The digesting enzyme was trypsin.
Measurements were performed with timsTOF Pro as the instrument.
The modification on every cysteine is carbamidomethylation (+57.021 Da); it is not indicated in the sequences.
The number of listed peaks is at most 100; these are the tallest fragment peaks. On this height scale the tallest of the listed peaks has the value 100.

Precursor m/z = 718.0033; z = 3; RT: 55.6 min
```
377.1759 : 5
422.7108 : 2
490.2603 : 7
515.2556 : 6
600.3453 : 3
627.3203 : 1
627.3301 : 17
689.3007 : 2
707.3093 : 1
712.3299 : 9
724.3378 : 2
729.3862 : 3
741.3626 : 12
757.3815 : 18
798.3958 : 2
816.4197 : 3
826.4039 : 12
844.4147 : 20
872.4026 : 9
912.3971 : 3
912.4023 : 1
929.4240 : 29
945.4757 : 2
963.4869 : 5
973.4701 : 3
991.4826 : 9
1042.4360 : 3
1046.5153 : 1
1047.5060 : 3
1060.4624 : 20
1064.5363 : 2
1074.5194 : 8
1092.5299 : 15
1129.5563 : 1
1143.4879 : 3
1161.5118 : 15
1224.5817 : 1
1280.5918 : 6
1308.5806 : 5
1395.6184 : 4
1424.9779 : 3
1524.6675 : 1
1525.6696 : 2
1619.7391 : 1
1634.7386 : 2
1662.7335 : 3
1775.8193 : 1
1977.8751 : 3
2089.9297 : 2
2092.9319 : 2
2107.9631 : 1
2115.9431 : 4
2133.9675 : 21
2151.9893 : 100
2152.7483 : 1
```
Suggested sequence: RAETGLESFTMGMNHLSDR, near certain, 99%
Modifications: none
Formula: C88H142N28O31S2
Theoretical neutral mass: 2150.9837 Da
Bonds covered: 13 of 18
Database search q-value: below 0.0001
Protein match: Cathepsin propeptide inhibitor domain-containing protein (A0A674F6Q9)
Protein positions: 49-67
Precursor neutral mass: 2150.988 Da
Order taken from the database: R1-G5, S17-D18
Peak annotations:
2151.9893,p
929.4240,y(8)
1060.4624,y(9)
844.4147,b(8)
757.3815,b(7)
1161.5118,y(10)
1092.5299,b(10)
741.3626,y(6)
826.4039,b(8)-H2O
872.4026,y(7)
991.4826,b(9)
712.3299,p-NH3+++
1074.5194,b(10)-H2O
490.2603,y(4)
515.2556,b(5)
1280.5918,b(12)
963.4869,a(9)
377.1759,y(3)
1308.5806,y(11)
1395.6184,y(12)
729.3862,a(7)
1662.7335,b(15)
1977.8751,b(18)
973.4701,b(9)-H2O
816.4197,a(8)
912.3971,y(8)-NH3
1634.7386,a(15)
1064.5363,a(10)
422.7108,b(8)++
724.3378,y(6)-NH3
689.3007,y(12)-H2O++
1525.6696,b(14)
1524.6675,y(13)
627.3203,y(5)
1775.8193,b(16)
1619.7391,y(14)-H2O